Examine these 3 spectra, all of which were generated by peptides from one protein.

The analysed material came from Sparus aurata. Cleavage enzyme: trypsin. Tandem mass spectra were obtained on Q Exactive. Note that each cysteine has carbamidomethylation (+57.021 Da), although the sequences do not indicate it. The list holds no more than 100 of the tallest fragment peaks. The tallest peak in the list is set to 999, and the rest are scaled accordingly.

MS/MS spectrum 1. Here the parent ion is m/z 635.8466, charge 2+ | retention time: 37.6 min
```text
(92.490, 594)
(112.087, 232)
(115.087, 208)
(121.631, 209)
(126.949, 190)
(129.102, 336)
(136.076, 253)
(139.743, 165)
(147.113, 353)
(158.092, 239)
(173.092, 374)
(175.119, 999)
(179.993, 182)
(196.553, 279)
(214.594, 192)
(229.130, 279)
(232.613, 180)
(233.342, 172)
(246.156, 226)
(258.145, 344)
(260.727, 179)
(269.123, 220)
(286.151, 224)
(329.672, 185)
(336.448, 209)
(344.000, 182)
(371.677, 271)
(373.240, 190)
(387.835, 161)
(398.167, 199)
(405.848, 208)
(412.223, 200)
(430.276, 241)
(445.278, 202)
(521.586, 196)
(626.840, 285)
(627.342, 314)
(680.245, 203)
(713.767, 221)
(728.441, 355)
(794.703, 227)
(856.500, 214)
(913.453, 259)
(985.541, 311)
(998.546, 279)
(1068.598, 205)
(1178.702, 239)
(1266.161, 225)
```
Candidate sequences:
1) (+42.01)-SREQQAVALAR - very high, 99%
Ion assignments: 112.087 (imm. R-NH3); 158.092 (y1-NH3+); 175.119 (y1+); 229.130 (y2-NH3+); 246.156 (y2+); 269.123 (b2-NH3+); 286.151 (b2+); 371.677 (b6++); 398.167 (b3-NH3+); 430.276 (y4+); 626.840 (p-H2O++); 627.342 (p-H2O++ iso1); 728.441 (y7+); 856.500 (y8+); 985.541 (y9+)

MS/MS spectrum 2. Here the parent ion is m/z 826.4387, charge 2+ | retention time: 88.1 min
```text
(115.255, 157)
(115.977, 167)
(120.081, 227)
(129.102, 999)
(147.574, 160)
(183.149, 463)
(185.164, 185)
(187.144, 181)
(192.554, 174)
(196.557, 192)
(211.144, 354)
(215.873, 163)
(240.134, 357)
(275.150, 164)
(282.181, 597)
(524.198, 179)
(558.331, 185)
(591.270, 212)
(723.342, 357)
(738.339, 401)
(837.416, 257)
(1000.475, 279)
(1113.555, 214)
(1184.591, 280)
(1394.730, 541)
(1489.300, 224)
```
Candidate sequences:
1) EKPLALYVFSQDNK - very high, 99%
Ion assignments: 120.081 (imm. F); 129.102 (y1-H2O+); 240.134 (b2-H2O+); 282.181 (int(PLA)); 558.331 (int(PLALY)); 591.270 (y5+); 738.339 (y6+); 837.416 (y7+); 1000.475 (y8+); 1113.555 (y9+); 1184.591 (y10+); 1394.730 (y12+)

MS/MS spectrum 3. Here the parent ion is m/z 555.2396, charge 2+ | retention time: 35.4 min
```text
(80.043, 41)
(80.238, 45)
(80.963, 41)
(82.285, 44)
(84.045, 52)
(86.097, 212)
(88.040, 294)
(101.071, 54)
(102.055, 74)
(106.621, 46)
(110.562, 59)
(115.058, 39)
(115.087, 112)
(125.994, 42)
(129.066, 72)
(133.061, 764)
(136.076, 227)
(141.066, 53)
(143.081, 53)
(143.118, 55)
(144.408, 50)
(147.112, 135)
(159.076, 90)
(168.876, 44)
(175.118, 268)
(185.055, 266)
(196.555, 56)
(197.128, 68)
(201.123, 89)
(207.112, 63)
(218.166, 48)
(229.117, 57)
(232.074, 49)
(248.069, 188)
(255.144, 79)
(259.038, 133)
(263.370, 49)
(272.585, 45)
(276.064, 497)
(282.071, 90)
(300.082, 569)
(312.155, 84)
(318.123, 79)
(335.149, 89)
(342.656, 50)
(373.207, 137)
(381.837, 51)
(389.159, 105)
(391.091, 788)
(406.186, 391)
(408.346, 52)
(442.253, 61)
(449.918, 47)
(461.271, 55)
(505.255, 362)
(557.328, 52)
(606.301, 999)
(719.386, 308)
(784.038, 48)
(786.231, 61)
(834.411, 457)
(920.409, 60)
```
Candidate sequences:
1) DCDITVACR - very high, 99%
Ion assignments: 86.097 (imm. L/I); 88.040 (a1+); 175.118 (y1+); 201.123 (int(TV)); 229.117 (int(DI)); 232.074 (int(AC)); 248.069 (a2+); 276.064 (b2+); 318.123 (y2-NH3+); 335.149 (y2+); 389.159 (y3-NH3+); 391.091 (b3+); 406.186 (y3+); 505.255 (y4+); 606.301 (y5+); 719.386 (y6+); 834.411 (y7+)

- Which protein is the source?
  Aldehyde dehydrogenase (aldh3a2b, A0A671W9Z7).

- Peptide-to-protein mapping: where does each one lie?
  SREQQAVALAR (2-12), DCDITVACR (222-230), EKPLALYVFSQDNK (359-372).

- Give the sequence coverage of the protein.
  7% of the sequence (34 out of 507 residues).